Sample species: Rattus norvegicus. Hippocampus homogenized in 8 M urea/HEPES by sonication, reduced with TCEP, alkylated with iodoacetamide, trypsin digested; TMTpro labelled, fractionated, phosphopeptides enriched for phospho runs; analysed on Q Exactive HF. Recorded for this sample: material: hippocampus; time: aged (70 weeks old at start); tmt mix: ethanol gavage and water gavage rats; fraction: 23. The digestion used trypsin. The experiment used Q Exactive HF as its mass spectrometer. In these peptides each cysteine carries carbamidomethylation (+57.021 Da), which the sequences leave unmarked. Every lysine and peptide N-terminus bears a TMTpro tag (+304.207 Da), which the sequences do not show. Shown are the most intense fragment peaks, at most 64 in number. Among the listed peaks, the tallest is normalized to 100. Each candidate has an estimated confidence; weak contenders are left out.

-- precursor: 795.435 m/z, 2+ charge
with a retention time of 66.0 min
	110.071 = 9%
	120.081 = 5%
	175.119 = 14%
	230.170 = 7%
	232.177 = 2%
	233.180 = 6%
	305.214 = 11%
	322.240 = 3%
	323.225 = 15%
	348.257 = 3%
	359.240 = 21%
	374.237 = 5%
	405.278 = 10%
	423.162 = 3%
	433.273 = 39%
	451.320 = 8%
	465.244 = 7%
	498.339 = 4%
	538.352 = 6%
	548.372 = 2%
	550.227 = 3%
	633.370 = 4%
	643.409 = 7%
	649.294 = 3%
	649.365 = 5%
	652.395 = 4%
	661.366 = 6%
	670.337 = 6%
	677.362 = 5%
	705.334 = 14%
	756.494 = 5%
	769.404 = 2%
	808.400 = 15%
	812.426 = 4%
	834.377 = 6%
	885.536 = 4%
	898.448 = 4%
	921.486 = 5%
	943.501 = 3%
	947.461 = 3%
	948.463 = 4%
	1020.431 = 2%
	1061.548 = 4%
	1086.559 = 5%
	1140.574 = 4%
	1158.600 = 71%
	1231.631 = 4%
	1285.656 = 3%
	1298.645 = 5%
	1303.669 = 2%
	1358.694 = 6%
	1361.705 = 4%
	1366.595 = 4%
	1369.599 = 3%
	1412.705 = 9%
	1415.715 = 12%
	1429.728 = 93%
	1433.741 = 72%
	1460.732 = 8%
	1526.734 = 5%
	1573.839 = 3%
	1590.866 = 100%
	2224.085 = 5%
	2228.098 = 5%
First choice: QPLLEACDALR (0.99)
PTMs: only the fixed ones; Share of listed intensity explained: 20%; Bonds covered: 6 of 10; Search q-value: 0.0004
Identified fragments:
b1 433.273
y3 359.240
y6 705.334
y1 175.119
tag ion 305.214
a1 405.278
b3 643.409
y7 834.377
b4 756.494
b5 885.536
b8 1231.631
y10-NH3 1140.574
y8 947.461